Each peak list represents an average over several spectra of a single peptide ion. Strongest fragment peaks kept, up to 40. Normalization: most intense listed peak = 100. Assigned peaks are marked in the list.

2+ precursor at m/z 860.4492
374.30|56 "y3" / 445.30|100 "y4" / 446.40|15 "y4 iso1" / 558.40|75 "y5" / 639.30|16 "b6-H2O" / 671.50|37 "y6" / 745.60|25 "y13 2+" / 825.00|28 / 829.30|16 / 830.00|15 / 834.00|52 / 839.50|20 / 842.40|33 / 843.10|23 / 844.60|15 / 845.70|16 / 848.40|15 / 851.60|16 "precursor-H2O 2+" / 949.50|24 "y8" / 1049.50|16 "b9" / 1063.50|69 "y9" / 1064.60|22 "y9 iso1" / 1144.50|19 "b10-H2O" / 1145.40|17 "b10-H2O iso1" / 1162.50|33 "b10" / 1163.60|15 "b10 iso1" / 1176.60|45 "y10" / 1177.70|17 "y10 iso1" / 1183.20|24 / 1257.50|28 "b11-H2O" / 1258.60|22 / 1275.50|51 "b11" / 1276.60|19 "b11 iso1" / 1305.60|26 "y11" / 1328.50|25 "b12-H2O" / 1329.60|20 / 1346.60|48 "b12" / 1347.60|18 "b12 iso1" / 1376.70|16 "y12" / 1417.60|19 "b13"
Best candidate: TELAELNDYLLAAQR [99%]
Modifications: none; Calculated monoisotopic mass: 1718.8839 Da; Matched intensity: 74%; Backbone bonds with an ion: 11 of 14; Source protein: Protein slt1 (slt1, O13791); Location: 236-250; Protein's organism: Schizosaccharomyces pombe; Stretches of unproven order: T1-E2, D8-Y9, Q14-R15

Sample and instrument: Taxon: Schizosaccharomyces pombe. Fragmented using CID. Expect fragment mass errors of up to 0.5 m/z.